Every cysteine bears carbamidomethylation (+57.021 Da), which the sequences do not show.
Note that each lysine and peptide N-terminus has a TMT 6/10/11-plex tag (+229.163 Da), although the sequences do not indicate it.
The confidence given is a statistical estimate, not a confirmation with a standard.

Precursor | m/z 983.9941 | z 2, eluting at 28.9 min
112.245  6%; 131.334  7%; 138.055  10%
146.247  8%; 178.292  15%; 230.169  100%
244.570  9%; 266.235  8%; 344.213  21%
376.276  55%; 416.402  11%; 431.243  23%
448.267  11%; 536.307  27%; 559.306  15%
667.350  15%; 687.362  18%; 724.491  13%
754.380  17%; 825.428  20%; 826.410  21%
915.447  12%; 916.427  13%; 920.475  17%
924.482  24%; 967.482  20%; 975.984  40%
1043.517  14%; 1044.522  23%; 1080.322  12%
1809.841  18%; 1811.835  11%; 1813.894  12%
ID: NSQQNNQVASMCK
ID confidence: high
Other contenders: none close
Modified residues: only the fixed ones
Calculated mass: 1965.9766 Da
Backbone bonds with an ion: 11 of 12
Protein: Glomulin (Glmn, Q8BZM1)
Neutral mass: 1965.974 Da
Order not fixed by the main ion series: none
Assignments: cleaved tag = 230.17 | b1 = 344.21 | y1 = 376.28 | b2 = 431.24 | y2 = 536.31 | b3 = 559.31 | y3 = 667.35 | b4 = 687.36 | y4 = 754.38 | y5 = 825.43 | b6 = 915.45 | y6 = 924.48 | b7 = 1043.52

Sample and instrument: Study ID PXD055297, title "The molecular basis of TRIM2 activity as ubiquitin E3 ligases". Species in the dataset: Homo sapiens and Mus musculus. Sample conditions: method: TMT isobaric labelling, high pH reversed-phase fractionation, nanoLC-MS/MS DDA; fraction: fraction 10. The proteins underwent trypsin digestion. MS/MS fragmentation: HCD.